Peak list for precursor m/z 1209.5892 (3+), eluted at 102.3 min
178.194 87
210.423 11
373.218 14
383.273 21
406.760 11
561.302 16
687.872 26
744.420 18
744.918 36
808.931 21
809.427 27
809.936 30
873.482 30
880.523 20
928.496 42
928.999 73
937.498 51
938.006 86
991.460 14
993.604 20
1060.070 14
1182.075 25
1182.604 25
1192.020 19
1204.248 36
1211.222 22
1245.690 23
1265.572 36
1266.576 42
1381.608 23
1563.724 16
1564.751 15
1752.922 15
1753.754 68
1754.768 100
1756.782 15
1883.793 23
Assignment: LLRPSLAELHDELEKEPFEDGFANGEESTPTR
Reliability: good
PTMs: none | Chemical formula: C158H244N42O56 | Error: -2.2 ppm | Matched intensity: 63% | Bonds covered: 11 of 31 | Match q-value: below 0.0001 | Precursor neutral mass: 3625.746 Da
Peak assignments:
373.218,y3
383.273,b3
561.302,y5
687.872,b12²⁺
744.420,b13²⁺
808.931,b14²⁺
809.427,b14²⁺ 13C
809.936,b14²⁺ 13C2
880.523,b8
928.496,b16-H2O²⁺
928.999,b16-NH3²⁺
937.498,b16²⁺
938.006,b16²⁺ 13C
993.604,b9
1245.690,b11
1265.572,y12
1266.576,y12 13C
1753.754,y16
1754.768,y16 13C

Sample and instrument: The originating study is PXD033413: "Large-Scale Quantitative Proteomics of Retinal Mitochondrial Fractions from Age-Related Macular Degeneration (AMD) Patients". The sample derives from Homo sapiens. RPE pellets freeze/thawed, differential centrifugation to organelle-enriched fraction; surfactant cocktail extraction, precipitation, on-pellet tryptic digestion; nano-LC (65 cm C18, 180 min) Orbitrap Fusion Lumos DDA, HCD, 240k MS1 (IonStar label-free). Sample conditions: material: retinal pigment epithelium, organelle-enriched fraction; clinical group: early AMD (Minnesota Grading System stage 2). The enzyme used for digestion was trypsin. Acquired on Orbitrap Fusion Lumos.